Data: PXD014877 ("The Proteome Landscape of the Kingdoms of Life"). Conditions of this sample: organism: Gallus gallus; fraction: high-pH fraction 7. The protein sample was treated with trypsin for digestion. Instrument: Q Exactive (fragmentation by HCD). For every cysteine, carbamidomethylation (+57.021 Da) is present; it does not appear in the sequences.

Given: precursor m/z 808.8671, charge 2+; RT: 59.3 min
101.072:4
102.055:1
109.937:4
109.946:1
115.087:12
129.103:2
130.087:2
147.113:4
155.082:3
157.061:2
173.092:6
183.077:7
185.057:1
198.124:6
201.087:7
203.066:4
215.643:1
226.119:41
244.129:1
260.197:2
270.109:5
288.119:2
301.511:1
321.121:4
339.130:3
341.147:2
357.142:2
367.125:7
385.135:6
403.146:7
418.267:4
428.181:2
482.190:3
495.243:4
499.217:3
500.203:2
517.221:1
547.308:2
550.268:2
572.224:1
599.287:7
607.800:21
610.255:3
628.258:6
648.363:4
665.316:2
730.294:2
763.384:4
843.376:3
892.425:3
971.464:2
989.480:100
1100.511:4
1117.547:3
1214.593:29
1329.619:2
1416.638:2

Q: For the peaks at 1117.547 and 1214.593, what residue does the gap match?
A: Observed 97.046, residue mass 97.053, matched to proline (P).

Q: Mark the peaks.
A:
- 147.11: y1 +K
- 260.20: y2 +L
- 418.27: y4 +SA
- 547.31: y5 +E
- 648.36: y6 +T
- 763.38: y7 +D
- 892.43: y8 +E
- 989.48: y9 +P
- 495.24: y9²⁺
- 1117.55: y10 +Q
- 1214.59: y11 +P
- 607.80: y11²⁺
- 1329.62: y12 +D
- 665.32: y12²⁺
- 201.09: b2 +EA
- 288.12: b3 +S
- 403.15: b4 +D
- 500.20: b5 +P
- 628.26: b6 +Q
- 129.10: y1-H2O
- 130.09: y1-NH3
- 971.46: y9-H2O
- 1100.51: y10-NH3
- 550.27: y10-H2O²⁺
- 599.29: y11-NH3²⁺
- 183.08: b2-H2O
- 270.11: b3-H2O
- 385.14: b4-H2O
- 482.19: b5-H2O
- 102.06: a1
- 173.09: a2
- 185.06: SD-H2O internal
- 198.12: PQ-CO internal
- 203.07: SD internal
- 226.12: PQ internal
- 341.15: DPQ internal
- 428.18: SDPQ internal
- 572.22: PEDTE internal
- 101.07: imm Q

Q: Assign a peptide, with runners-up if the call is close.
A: EASDPQPEDTESALK
Conf.: very strong, 99%
Not ruled out: none

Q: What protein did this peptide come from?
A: F-actin-capping protein subunit alpha-1 (CAPZA1, P13127, Gallus gallus), residues 104 to 118 (other genes whose proteins hold it: 1).

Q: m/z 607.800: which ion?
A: Ion: y11²⁺. m/z: 607.800. Corresponds to the last 11 residues (PQPEDTESALK), charge 2+.

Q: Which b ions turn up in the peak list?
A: b2, b3, b4, b5 and b6.

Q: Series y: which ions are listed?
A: y1, y2, y4, y5, y6, y7, y8, y9, y10, y11 and y12.